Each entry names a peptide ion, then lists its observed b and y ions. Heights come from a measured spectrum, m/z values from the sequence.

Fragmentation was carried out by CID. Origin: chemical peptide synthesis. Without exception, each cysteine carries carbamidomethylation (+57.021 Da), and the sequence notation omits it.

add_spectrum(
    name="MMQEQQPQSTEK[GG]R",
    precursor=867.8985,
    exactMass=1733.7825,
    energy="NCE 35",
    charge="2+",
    peaks=[(959.490, 100.00, "y_7"), (776.307, 23.00, "b_6"), (1087.549, 17.00, "y_8"), (734.379, 13.00, "y_5"), (648.248, 11.00, "b_5"), (417.257, 8.00, "y_2"), (647.347, 8.00, "y_4"), (1215.608, 8.00, "y_9"), (1088.450, 7.00, "b_9"), (520.189, 6.00, "b_4"), (546.299, 6.00, "y_3"), (1344.650, 6.00, "y_10"), (391.147, 4.00, "b_3"), (736.858, 4.00, "y_11++"), (1001.418, 4.00, "b_8"), (1560.678, 4.00, "b_12"), (802.378, 3.00, "y_12++"), (1189.498, 2.00, "b_10"), (1318.540, 2.00, "b_11"), (480.249, 1.00, "y_7++"), (672.829, 1.00, "y_10++")]
)

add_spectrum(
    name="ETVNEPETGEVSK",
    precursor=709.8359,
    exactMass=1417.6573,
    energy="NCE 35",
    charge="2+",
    peaks=[(846.420, 100.00, "y_8"), (1089.506, 15.00, "y_10"), (975.463, 12.00, "y_9"), (573.251, 11.00, "b_5"), (594.791, 9.00, "y_11++"), (519.277, 6.00, "y_5"), (620.325, 6.00, "y_6"), (545.257, 4.00, "y_10++"), (333.213, 3.00, "y_3"), (1185.527, 3.00, "b_11"), (1188.574, 3.00, "y_11"), (234.145, 2.00, "y_2"), (444.209, 2.00, "b_4"), (957.416, 2.00, "b_9"), (1086.459, 2.00, "b_10"), (462.256, 1.00, "y_4"), (799.347, 1.00, "b_7")]
)

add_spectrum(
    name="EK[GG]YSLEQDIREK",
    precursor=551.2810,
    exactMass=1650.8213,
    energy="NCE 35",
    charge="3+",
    peaks=[(545.341, 100.00, "y_4"), (640.828, 40.99, "y_10++"), (394.717, 10.00, "y_6++"), (559.296, 10.00, "y_9++"), (273.174, 8.00, "y_4++"), (660.367, 7.00, "y_5"), (788.426, 5.00, "y_6"), (459.238, 4.00, "y_7++"), (432.257, 3.00, "y_3"), (515.780, 3.00, "y_8++"), (753.365, 3.00, "b_11++"), (330.687, 2.00, "y_5++"), (535.251, 2.00, "b_3"), (917.469, 2.00, "y_7"), (372.188, 1.00, "b_2"), (496.738, 1.00, "b_7++"), (688.844, 1.00, "b_10++"), (735.367, 1.00, "b_5"), (761.897, 1.00, "y_11++")]
)

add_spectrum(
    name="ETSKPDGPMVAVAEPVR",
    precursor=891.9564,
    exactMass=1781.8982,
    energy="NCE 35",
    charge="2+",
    peaks=[(1337.688, 100.00, "y_13"), (1125.609, 46.00, "y_11"), (658.304, 12.00, "b_6"), (670.388, 10.00, "y_6"), (741.425, 10.00, "y_7"), (733.395, 7.00, "y_14++"), (776.911, 7.00, "y_15++"), (1068.587, 7.00, "y_10"), (571.320, 6.00, "y_5"), (371.240, 5.00, "y_3"), (827.435, 5.00, "y_16++"), (669.348, 4.00, "y_13++"), (1240.635, 4.00, "y_12"), (1412.673, 4.00, "b_14"), (840.494, 3.00, "y_8"), (1042.487, 3.00, "b_10"), (446.225, 2.00, "b_4"), (500.283, 2.00, "y_4"), (1212.593, 2.00, "b_12"), (1283.630, 2.00, "b_13"), (1608.794, 2.00, "b_16"), (755.366, 1.00, "b_15++"), (1113.525, 1.00, "b_11")]
)

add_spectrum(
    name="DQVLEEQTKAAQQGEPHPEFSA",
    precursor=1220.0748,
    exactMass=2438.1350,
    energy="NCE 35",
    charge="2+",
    peaks=[(784.362, 100.00, "y_7"), (1368.618, 83.01, "y_13"), (1655.787, 74.02, "b_15"), (550.251, 66.99, "y_5"), (1162.561, 56.01, "y_21++"), (1297.581, 56.01, "y_12"), (1889.899, 54.98, "b_17"), (970.427, 41.99, "y_9"), (1132.035, 36.01, "b_20++"), (1597.760, 34.01, "y_15"), (1058.501, 33.01, "b_19++"), (1142.569, 32.01, "b_10"), (1496.713, 32.01, "y_14"), (945.453, 31.01, "b_17++"), (1098.485, 28.00, "y_10"), (1175.551, 24.00, "b_21++"), (943.437, 23.00, "b_8"), (1341.664, 22.00, "b_12"), (1469.723, 22.00, "b_13"), (1048.998, 18.99, "y_19++"), (1854.862, 14.00, "y_17"), (927.935, 13.00, "y_17++"), (714.330, 12.00, "b_6"), (992.456, 11.00, "y_18++"), (1725.819, 10.00, "y_16"), (1071.532, 9.00, "b_9"), (1983.904, 9.00, "y_18"), (585.288, 8.00, "b_5"), (913.405, 7.00, "y_8"), (1526.745, 7.00, "b_14"), (842.389, 6.00, "b_7"), (687.310, 5.00, "y_6"), (456.245, 4.00, "b_4"), (748.860, 4.00, "y_14++"), (828.397, 4.00, "b_15++"), (993.979, 4.00, "b_18++"), (1226.544, 4.00, "y_11"), (1752.840, 3.00, "b_16"), (453.198, 2.00, "y_4"), (863.413, 2.00, "y_16++"), (876.924, 2.00, "b_16++"), (343.161, 1.00, "b_3")]
)

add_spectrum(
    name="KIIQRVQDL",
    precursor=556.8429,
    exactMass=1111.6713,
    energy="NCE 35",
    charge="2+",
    peaks=[(871.500, 100.00, "y_7"), (491.296, 75.00, "b_8++"), (984.584, 47.00, "y_8"), (758.416, 35.01, "y_6"), (738.498, 17.00, "b_6"), (630.357, 16.00, "y_5"), (433.782, 13.00, "b_7++"), (639.430, 8.00, "b_5"), (242.186, 7.00, "b_2"), (355.270, 7.00, "b_3"), (483.329, 7.00, "b_4"), (375.187, 5.00, "y_3"), (866.557, 5.00, "b_7"), (474.256, 4.00, "y_4"), (247.129, 3.00, "y_2"), (320.219, 2.00, "b_5++"), (436.253, 2.00, "y_7++"), (369.753, 1.00, "b_6++")]
)

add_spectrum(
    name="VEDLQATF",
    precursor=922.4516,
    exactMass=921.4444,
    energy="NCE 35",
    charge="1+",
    peaks=[(757.373, 100.00, "b_7"), (656.325, 86.67, "b_6"), (585.288, 43.33, "b_5"), (344.145, 12.22, "b_3"), (466.230, 12.22, "y_4"), (457.229, 10.00, "b_4"), (694.341, 6.67, "y_6"), (579.314, 3.33, "y_5")]
)

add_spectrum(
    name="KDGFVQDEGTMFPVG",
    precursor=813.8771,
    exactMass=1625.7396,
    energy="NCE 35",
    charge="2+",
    peaks=[(1355.594, 100.00, "b_12"), (776.361, 39.99, "b_14++"), (272.160, 29.00, "y_3"), (1208.525, 27.00, "b_11"), (419.229, 16.00, "y_4"), (726.827, 9.00, "b_13++"), (919.416, 9.00, "b_8"), (547.287, 7.00, "b_5"), (1080.467, 7.00, "y_10"), (675.346, 6.00, "b_6"), (678.300, 6.00, "b_12++"), (1077.485, 6.00, "b_10"), (790.373, 5.00, "b_7"), (708.339, 4.00, "y_7"), (952.408, 4.00, "y_9"), (976.437, 3.00, "b_9"), (448.219, 2.00, "b_4"), (550.269, 2.00, "y_5"), (837.381, 2.00, "y_8"), (1179.535, 2.00, "y_11"), (651.317, 1.00, "y_6")]
)

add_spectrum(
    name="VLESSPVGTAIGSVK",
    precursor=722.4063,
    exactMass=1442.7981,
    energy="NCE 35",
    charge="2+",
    peaks=[(928.546, 100.00, "y_10"), (1102.610, 20.00, "y_12"), (516.266, 17.00, "b_5"), (732.425, 17.00, "y_8"), (1015.578, 15.00, "y_11"), (1231.653, 14.00, "y_13"), (616.330, 12.00, "y_13++"), (390.235, 10.00, "y_4"), (574.356, 8.00, "y_6"), (342.202, 6.00, "b_3"), (672.872, 6.00, "y_14++"), (1054.578, 6.00, "b_11"), (503.319, 5.00, "y_5"), (712.388, 5.00, "b_7"), (429.234, 4.00, "b_4"), (675.404, 4.00, "y_7"), (464.777, 3.00, "y_10++"), (831.493, 3.00, "y_9"), (213.160, 2.00, "b_2"), (333.213, 2.00, "y_3"), (870.457, 2.00, "b_9"), (941.494, 2.00, "b_10"), (1111.599, 2.00, "b_12"), (508.293, 1.00, "y_11++"), (769.409, 1.00, "b_8"), (1198.631, 1.00, "b_13"), (1297.700, 1.00, "b_14")]
)

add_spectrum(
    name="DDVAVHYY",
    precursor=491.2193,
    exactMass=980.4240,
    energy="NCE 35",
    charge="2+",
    peaks=[(482.203, 100.00, "y_3"), (652.309, 37.99, "y_5"), (401.167, 22.00, "b_4"), (581.272, 18.01, "y_4"), (330.130, 17.00, "b_3"), (751.377, 15.00, "y_6"), (182.081, 13.00, "y_1"), (400.682, 9.00, "b_7++"), (800.357, 9.00, "b_7"), (231.061, 8.00, "b_2"), (500.235, 6.00, "b_5"), (376.192, 4.00, "y_6++"), (345.145, 3.00, "y_2"), (637.294, 3.00, "b_6")]
)

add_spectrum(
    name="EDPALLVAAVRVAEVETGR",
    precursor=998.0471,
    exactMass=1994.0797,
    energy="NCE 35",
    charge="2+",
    peaks=[(876.012, 100.00, "y_17++"), (561.299, 3.00, "y_5"), (933.526, 2.00, "y_18++"), (1434.795, 2.00, "b_14"), (1662.906, 1.00, "b_16")]
)